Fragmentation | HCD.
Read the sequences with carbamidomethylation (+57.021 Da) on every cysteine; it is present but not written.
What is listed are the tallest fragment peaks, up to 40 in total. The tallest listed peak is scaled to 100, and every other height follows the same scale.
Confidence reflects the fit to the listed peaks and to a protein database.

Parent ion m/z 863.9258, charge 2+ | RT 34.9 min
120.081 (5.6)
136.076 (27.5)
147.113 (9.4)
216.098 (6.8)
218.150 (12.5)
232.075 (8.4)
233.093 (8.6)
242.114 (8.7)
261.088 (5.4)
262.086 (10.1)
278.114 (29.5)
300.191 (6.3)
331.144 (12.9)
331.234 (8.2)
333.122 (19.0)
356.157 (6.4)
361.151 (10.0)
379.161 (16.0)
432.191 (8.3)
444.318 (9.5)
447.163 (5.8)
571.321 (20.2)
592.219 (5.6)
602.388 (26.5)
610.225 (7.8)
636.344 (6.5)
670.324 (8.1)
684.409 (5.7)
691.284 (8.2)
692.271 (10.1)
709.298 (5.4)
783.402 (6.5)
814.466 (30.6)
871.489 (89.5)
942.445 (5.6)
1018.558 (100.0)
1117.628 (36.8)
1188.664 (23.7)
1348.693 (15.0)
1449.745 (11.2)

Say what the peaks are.
147.113 [y1] | 218.150 [y2] | 331.234 [y3] | 444.318 [y4] | 602.388 [y6] | 814.466 [y8] | 871.489 [y9] | 1018.558 [y10] | 1117.628 [y11] | 1188.664 [y12] | 1348.693 [y13] | 1449.745 [y14] | 278.114 [b2] | 379.161 [b3] | 610.225 [b5] | 709.298 [b6] | 261.088 [b2-NH3] | 361.151 [b3-H2O] | 592.219 [b5-H2O] | 691.284 [b6-H2O] | 692.271 [b6-NH3] | 216.098 [internal NT] | 232.075 [internal CA] | 262.086 [internal TC] | 331.144 [internal CAV] | 333.122 [internal TCA] | 432.191 [internal TCAV] | 447.163 [internal NTCA] | 120.081 [immonium F] | 136.076 [immonium Y]

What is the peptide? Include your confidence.
- YNTCAVFGPDGTLLAK, 0.99

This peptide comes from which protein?
Omega-amidase NIT2 (NIT2, Q9NQR4), residues 94 to 109.